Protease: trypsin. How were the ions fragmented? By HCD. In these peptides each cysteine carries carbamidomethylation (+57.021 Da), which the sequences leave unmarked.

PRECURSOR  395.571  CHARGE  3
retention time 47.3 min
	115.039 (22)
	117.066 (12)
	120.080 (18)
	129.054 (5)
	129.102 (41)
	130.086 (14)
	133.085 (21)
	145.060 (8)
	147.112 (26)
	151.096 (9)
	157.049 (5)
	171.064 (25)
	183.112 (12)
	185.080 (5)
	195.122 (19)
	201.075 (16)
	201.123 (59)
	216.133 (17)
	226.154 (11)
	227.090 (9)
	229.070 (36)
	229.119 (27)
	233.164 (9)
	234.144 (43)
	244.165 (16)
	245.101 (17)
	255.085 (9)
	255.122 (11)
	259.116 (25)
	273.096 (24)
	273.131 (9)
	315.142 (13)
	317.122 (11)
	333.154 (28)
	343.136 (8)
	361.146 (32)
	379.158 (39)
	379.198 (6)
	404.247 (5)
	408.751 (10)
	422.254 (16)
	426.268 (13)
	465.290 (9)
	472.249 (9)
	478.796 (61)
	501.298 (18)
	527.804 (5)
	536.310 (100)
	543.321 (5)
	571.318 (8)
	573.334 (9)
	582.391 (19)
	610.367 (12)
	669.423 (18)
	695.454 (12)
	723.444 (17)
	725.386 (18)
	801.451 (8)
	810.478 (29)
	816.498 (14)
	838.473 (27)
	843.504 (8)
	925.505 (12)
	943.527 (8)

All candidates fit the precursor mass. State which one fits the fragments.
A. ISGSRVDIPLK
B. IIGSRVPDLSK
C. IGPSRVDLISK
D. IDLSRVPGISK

Result: D, IDLSRVPGISK. How many b and y ions does each candidate match? 4 for A, 5 for B, 6 for C and 10 for D.

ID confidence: very strong
Fragment annotation: y1-H2O = 129.102, y1-NH3 = 130.086, y1 = 147.112, a2 = 201.123, y2-H2O = 216.133, b2 = 229.119, y2 = 234.144, y4 = 404.247, y8++ = 422.254, internal-DLSR = 472.249, y9++ = 478.796, y5 = 501.298, y10++ = 536.310, a8 = 810.478, b8 = 838.473, y8 = 843.504